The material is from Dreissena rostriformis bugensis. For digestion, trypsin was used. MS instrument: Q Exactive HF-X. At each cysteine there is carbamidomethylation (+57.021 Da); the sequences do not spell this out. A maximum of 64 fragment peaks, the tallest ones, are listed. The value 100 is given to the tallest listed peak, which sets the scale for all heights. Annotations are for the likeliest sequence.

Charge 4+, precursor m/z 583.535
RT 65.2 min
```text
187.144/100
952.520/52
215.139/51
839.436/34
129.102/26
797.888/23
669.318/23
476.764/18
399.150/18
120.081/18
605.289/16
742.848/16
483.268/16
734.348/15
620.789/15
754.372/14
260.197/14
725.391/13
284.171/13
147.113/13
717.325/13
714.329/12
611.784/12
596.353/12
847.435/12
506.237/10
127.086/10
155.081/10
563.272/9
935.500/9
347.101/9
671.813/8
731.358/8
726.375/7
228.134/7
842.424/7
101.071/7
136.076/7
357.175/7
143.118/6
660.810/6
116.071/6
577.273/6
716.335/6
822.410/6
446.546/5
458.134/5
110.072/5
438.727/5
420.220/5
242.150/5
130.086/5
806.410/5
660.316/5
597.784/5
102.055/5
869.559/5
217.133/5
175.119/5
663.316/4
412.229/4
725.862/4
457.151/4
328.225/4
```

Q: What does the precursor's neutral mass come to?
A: Result 2330.111 Da; calc: (m/z − 1.00728) × 4.

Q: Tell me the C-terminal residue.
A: Lysine (K)

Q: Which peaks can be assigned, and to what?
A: 147.11 -> y1; 260.20 -> y2; 734.35 -> y6; 847.44 -> y7; 506.24 -> b4; 577.27 -> b5; 714.33 -> b6; 842.42 -> b7; 563.27 -> b10^2; 620.79 -> b11^2; 669.32 -> b12^2; 446.55 -> b12^3; 742.85 -> b13^2; 129.10 -> y1-H2O; 130.09 -> y1-NH3; 716.34 -> y6-H2O; 717.33 -> y6-NH3; 611.78 -> b11-H2O^2; 660.32 -> b12-H2O^2; 347.10 -> int. CAD; 399.15 -> int. PGED; 101.07 -> Imm-Q; 102.06 -> Imm-E; 110.07 -> Imm-H; 120.08 -> Imm-F; 136.08 -> Imm-Y

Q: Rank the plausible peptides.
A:
- ARYDAHKPGEDPFLQCADIK (firm)
Another precursor seems to contribute: TILNEIAQHK (2+), giving 215.14 -> b2; 284.17 -> y2; 328.23 -> b3; 412.23 -> y3; 483.27 -> y4; 596.35 -> y5; 725.39 -> y6; 839.44 -> y7; 952.52 -> y8